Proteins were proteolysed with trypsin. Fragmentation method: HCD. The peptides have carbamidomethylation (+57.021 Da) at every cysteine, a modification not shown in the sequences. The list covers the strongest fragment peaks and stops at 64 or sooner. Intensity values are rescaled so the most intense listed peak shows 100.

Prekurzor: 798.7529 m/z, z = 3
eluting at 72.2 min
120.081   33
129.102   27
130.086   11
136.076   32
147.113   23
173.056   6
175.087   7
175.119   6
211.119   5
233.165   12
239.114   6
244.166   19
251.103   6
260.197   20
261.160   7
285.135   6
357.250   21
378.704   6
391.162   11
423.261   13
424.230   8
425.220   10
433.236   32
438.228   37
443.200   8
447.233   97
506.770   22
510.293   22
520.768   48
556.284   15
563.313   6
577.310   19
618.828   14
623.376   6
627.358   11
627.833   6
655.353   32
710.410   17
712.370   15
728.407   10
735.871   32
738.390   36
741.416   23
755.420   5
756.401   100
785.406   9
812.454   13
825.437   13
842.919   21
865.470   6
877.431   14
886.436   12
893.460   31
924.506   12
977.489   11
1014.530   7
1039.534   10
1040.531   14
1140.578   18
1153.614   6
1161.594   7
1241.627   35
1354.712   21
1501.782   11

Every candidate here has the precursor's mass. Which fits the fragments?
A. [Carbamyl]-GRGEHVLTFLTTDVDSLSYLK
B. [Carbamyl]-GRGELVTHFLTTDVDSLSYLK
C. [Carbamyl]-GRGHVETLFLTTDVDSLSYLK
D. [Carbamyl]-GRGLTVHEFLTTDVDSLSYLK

The peptide is [Carbamyl]-GRGELVTHFLTTDVDSLSYLK (B). Matches (b and y ions) = 25 for A, 29 for B, 24 for C and 25 for D.

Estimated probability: 0.99
Ions assigned:
120.081: immonium F
129.102: y1-H2O
130.086: y1-NH3
136.076: immonium Y
147.113: y1
211.119: TH-CO internal
233.165: FL-CO internal
239.114: TH internal
251.103: SY internal
260.197: y2
261.160: FL internal
285.135: HF internal
378.704: b7²⁺
423.261: y3
438.228: b8-H2O²⁺
443.200: b4
447.233: b8²⁺
510.293: y4
520.768: b9²⁺
556.284: b5
577.310: b10²⁺
618.828: b11-H2O²⁺
623.376: y5
627.358: a6
627.833: b11²⁺
655.353: b6
710.410: y6
728.407: a7
735.871: b13²⁺
738.390: b7-H2O
756.401: b7
785.406: b14²⁺
825.437: y7
842.919: b15²⁺
865.470: a8
877.431: b16-H2O²⁺
886.436: b16²⁺
893.460: b8
924.506: y8
977.489: b18-H2O²⁺
1039.534: y9
1040.531: b9
1140.578: y10
1153.614: b10
1241.627: y11
1354.712: y12
1501.782: y13